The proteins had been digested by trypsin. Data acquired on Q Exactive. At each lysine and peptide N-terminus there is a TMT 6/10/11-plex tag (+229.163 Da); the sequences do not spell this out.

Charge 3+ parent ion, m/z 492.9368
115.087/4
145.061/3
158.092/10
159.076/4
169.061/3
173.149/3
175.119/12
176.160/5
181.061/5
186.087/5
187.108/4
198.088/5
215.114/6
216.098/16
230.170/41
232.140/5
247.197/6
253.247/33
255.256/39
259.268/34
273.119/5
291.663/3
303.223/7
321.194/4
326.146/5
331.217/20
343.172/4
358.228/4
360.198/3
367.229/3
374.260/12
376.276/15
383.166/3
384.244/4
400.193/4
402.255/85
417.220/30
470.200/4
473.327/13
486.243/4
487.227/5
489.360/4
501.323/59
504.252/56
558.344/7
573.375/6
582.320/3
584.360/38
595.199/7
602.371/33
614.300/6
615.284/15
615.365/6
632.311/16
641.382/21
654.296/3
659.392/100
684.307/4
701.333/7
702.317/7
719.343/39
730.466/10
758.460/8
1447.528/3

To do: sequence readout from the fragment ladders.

Charge 3+ and m/z 492.9368 put the neutral mass of the precursor at 1475.789 Da.

y series | from C-terminus | start H2O + H+ (19.018):
y1 175.119: +156.101 = R
y2 232.140: +57.021 = G
y3 360.198: +128.058 = Q
y4 417.220: +57.022 = G
y5 504.252: +87.032 = S
y6 632.311: +128.059 = Q
y7 719.343: +87.032 = S
From the end of the y ladder to the whole peptide (MH+): 757.45 = a stretch that the mass alone does not identify

b-ion ladder, read starting at the N-terminus, from a single proton (1.007):
b1 331.217: +330.210 = T with the terminal +229.16
b2 402.255: +71.038 = A
b3 501.323: +99.068 = V
b4 602.371: +101.048 = T
b5 659.392: +57.021 = G
b6 758.460: +99.068 = V

The matching peptide is TAVTGVSQSGQGR; 1475.790 Da is its calculated mass.

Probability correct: 0.99
Peak labels: 175.119 -> y1; 232.140 -> y2; 360.198 -> y3; 417.220 -> y4; 504.252 -> y5; 632.311 -> y6; 719.343 -> y7; 331.217 -> b1; 402.255 -> b2; 501.323 -> b3; 602.371 -> b4; 659.392 -> b5; 758.460 -> b6; 158.092 -> y1-NH3; 215.114 -> y2-NH3; 343.172 -> y3-NH3; 400.193 -> y4-NH3; 486.243 -> y5-H2O; 487.227 -> y5-NH3; 614.300 -> y6-H2O; 615.284 -> y6-NH3; 701.333 -> y7-H2O; 702.317 -> y7-NH3; 384.244 -> b2-H2O; 584.360 -> b4-H2O; 641.382 -> b5-H2O; 303.223 -> a1; 374.260 -> a2; 473.327 -> a3; 730.466 -> a6; 145.061 -> internal SG; 159.076 -> internal TG; 186.087 -> internal GQ; 187.108 -> internal VS; 198.088 -> internal SQ-H2O; 216.098 -> internal SQ; 273.119 -> internal QSG; 230.170 -> cleaved tag